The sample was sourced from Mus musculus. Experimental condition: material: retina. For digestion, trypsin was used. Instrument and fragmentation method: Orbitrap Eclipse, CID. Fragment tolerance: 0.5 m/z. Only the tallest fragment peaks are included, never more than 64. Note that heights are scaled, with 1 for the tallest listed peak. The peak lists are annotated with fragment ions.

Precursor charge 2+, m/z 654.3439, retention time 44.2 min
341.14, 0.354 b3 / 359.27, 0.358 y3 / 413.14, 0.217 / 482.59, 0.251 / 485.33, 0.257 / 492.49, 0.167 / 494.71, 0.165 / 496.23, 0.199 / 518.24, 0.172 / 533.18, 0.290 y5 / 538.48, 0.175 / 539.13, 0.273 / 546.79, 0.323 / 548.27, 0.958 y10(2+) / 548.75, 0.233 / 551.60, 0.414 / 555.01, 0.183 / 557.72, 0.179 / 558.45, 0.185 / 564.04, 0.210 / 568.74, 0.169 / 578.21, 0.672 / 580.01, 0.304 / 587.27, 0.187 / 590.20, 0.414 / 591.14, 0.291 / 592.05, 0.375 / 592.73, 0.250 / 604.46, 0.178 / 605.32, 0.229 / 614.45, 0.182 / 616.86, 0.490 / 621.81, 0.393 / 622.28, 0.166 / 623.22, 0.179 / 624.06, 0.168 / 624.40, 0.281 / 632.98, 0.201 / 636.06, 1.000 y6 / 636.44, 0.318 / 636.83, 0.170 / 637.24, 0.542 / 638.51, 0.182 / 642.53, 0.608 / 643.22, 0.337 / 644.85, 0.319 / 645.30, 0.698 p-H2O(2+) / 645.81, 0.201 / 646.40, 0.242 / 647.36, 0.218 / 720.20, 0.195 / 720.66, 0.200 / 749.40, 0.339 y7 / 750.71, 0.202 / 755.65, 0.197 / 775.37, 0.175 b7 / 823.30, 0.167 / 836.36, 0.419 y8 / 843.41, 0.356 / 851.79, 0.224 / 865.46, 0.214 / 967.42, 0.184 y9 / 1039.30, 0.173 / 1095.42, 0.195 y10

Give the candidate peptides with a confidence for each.
LVQMSICSSLAR
Chance of being right: 0.99

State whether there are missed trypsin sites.
Missed cleavages: none.